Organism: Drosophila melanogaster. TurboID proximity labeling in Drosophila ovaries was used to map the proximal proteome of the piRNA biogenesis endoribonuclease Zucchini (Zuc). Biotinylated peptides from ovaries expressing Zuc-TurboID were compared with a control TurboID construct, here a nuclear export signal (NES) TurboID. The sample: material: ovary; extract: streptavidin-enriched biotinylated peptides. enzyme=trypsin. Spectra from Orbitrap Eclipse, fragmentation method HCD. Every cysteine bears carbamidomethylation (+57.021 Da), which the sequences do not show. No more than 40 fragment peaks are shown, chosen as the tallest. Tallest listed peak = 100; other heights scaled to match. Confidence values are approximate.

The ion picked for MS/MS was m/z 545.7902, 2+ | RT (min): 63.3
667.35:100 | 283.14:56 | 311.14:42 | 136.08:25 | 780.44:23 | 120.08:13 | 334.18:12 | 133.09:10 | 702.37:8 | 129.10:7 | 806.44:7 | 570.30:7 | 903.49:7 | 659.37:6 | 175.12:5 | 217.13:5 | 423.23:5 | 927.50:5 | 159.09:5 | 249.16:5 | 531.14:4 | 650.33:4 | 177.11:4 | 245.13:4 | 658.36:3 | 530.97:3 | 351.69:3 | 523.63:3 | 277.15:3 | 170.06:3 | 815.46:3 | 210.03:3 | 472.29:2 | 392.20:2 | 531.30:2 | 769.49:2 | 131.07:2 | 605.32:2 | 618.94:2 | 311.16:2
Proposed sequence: YFIPFFTR
Confidence: near certain, 99%
Modifications: none | Theoretical neutral mass: 1089.5648 Da | Precursor mass error: +1.0 ppm | Protein: Sodium/hydrogen exchanger (Nhe1, Q9VPJ1) | Order not fixed by the main ion series: F6-T7
Marked peaks: 667.35 -> y5 | 283.14 -> a2 | 311.14 -> b2 | 136.08 -> Imm-Y | 780.44 -> y6 | 120.08 -> Imm-F | 334.18 -> y5(2+) | 570.30 -> y4 | 175.12 -> y1 | 217.13 -> internal PF-28 | 423.23 -> y3 | 927.50 -> y7 | 650.33 -> b5-18 | 245.13 -> internal PF | 392.20 -> internal PFF